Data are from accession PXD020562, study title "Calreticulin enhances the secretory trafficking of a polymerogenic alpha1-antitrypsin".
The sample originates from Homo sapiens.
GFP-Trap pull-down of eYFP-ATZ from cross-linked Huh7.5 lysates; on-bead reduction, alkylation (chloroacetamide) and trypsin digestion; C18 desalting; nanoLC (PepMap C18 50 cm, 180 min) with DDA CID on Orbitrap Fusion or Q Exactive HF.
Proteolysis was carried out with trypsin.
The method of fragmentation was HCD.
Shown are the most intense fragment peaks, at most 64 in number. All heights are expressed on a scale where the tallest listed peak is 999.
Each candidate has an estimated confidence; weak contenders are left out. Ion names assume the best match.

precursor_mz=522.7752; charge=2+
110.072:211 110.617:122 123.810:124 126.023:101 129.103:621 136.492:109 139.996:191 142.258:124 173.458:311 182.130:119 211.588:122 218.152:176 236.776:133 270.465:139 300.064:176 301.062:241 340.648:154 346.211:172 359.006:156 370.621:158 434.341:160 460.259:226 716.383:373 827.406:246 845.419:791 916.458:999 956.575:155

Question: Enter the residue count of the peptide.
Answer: Peptide length = 10 residues.

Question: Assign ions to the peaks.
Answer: 129.103: y1-18, 182.130: b2-18, 218.152: y2, 346.211: y3, 460.259: y4, 827.406: b8, 845.419: y8, 916.458: y9

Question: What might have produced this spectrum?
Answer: KAEGAQNQAK
ID confidence: 99%

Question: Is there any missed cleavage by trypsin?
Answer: Missed cleavage count: 1; located after K1.

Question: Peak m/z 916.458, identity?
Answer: It is y9 at m/z 916.458: the last 9 residues (AEGAQNQAK), charge 1+.

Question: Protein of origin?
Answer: Ribosome-binding protein 1 (RRBP1, Q9P2E9), residues 291 to 300.

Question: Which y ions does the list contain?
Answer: y2, y3, y4, y8 and y9.